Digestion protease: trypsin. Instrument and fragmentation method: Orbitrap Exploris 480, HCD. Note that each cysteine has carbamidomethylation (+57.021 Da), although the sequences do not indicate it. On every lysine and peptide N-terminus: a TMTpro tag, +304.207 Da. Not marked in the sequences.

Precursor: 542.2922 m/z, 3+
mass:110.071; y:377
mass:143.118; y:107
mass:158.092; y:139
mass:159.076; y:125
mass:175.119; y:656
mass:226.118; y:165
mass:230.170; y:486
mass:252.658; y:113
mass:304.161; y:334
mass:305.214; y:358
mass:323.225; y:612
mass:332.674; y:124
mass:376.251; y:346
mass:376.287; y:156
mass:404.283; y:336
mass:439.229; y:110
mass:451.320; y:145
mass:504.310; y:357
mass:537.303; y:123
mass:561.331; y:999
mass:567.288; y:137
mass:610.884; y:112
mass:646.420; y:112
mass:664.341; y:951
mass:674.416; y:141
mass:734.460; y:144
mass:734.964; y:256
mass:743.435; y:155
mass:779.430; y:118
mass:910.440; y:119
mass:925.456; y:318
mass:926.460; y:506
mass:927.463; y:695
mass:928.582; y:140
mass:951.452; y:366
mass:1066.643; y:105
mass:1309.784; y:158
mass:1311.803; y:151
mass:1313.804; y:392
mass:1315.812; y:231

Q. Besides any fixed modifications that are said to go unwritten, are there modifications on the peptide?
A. No modifications to list.

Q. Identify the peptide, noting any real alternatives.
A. AQGISAEPQTYR, probability 99%

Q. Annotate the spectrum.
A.
561.331: b3
664.341: y5
175.119: y1
951.452: y8
305.214: intact tag
504.310: b2
376.251: b1
743.435: b5-18
674.416: b4
158.092: y1-17
567.288: y4
332.674: y5^2+
646.420: a4
439.229: y3

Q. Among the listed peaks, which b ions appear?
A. b1, b2, b3 and b4.

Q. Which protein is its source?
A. cGMP-dependent protein kinase 1 (PRKG1, Q13976), residues 61 to 72.